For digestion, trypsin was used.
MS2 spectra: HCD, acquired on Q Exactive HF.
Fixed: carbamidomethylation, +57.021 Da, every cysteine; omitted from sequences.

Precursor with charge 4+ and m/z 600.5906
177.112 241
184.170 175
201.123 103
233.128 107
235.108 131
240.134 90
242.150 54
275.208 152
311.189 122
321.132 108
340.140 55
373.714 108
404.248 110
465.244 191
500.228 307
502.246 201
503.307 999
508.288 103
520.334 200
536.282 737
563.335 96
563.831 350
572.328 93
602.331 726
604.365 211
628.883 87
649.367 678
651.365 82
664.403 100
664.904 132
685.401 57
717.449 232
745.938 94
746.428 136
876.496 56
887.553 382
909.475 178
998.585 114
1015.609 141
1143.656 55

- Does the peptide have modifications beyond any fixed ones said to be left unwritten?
  No, none to report.

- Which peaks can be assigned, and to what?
  y2 = 275.208 | y3 = 404.248 | y5 = 604.365 | y6 = 717.449 | y8 = 887.553 | y9 = 1015.609 | y10 = 1143.656 | y11^2+ = 628.883 | y12^2+ = 664.403 | y13^2+ = 745.938 | b4 = 465.244 | b4^2+ = 233.128 | b5 = 536.282 | b6 = 649.367 | b7 = 746.428 | b7^2+ = 373.714 | b8 = 909.475 | y9-17 = 998.585 | y10-18^2+ = 563.335 | y10-17^2+ = 563.831 | a2 = 201.123 | a5 = 508.288 | internal YA = 235.108 | internal IQ = 242.150 | y12^2+ M+1 = 664.904

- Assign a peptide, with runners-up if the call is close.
  DLVHAIPYYAIQQGLLTVEKK, 99%

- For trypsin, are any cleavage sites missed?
  Yes: after K20 (1 in all).

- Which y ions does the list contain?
  y2, y3, y5, y6, y8, y9, y10, y11, y12 and y13.